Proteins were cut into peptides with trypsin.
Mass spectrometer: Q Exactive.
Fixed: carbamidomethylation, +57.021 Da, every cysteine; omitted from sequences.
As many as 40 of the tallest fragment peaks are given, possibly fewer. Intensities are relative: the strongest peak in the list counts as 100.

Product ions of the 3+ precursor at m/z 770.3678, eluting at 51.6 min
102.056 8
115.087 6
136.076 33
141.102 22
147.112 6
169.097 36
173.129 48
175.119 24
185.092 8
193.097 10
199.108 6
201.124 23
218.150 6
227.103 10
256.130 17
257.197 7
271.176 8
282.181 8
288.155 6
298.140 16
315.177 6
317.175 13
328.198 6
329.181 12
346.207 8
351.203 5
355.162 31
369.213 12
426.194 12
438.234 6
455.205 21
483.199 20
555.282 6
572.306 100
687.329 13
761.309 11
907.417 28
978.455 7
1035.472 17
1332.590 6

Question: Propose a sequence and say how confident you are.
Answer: SISPALSGYTPAEGAGYDPEQAK
P(correct): 99%
Other possibilities: none

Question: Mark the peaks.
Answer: imm E = 102.056, imm Y = 136.076, int. PA-CO = 141.102, y1 = 147.112, int. PA = 169.097, a2 = 173.129, int. SP = 185.092, int. TP = 199.108, b2 = 201.124, y2 = 218.150, int. PE = 227.103, int. SPA = 256.130, int. PAL = 282.181, b3 = 288.155, int. PAE = 298.140, y3-H2O = 328.198, y3-NH3 = 329.181, y3 = 346.207, int. PEQ = 355.162, int. ISPA = 369.213, b5-H2O = 438.234, y5-NH3 = 555.282, y5 = 572.306, y6 = 687.329, y8 = 907.417, y9 = 978.455, y10 = 1035.472, y13 = 1332.590

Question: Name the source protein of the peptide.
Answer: Peptide ABC transporter substrate-binding protein (FUT82_11305, A0AAE6IUE4, Treponema phagedenis), residues 335 to 357; it is shared, with other genes numbering 1.